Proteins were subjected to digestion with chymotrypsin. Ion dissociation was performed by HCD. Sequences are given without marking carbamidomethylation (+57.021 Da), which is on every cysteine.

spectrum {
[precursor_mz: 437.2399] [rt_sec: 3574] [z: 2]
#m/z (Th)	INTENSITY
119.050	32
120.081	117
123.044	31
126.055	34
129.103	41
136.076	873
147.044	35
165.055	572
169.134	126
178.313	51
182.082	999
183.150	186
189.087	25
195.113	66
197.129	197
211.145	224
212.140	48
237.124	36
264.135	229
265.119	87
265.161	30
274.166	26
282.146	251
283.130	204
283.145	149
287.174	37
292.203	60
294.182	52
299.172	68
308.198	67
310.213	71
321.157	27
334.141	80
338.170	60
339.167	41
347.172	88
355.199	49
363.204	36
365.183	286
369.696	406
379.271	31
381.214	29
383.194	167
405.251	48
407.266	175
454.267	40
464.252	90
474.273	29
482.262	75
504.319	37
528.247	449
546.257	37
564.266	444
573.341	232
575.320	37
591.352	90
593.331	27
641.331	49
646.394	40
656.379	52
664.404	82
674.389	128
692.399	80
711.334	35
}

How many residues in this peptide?
The peptide is 8 residues long.

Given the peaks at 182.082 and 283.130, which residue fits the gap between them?
Measured gap 101.048 versus residue mass 101.048: a match to threonine (T).

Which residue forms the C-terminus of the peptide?
That is tyrosine (Y).

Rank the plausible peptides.
VPLPPSTY 99%

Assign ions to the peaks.
y1 182.082
y2 283.130
y5 564.266
b2 197.129
b3 310.213
b4 407.266
b5 504.319
b6 591.352
b7 692.399
y2-18 265.119
y5-18 546.257
b3-18 292.203
b6-18 573.341
b7-18 674.389
a2 169.134
a4 379.271
a7 664.404
internal PL-28 183.150
internal ST 189.087
internal PP 195.113
internal PL 211.145
internal PPS-18 264.135
internal PPS 282.146
internal PLP 308.198
internal PPST 383.194
internal PLPP 405.251
internal PLPPST 593.331
immonium Y 136.076

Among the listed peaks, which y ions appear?
y1, y2 and y5.

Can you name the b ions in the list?
b2, b3, b4, b5, b6 and b7.

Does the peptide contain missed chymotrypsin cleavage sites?
It has none.

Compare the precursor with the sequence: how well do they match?
The calculated m/z equals 437.2395; accordingly, the error equals +1.0 ppm.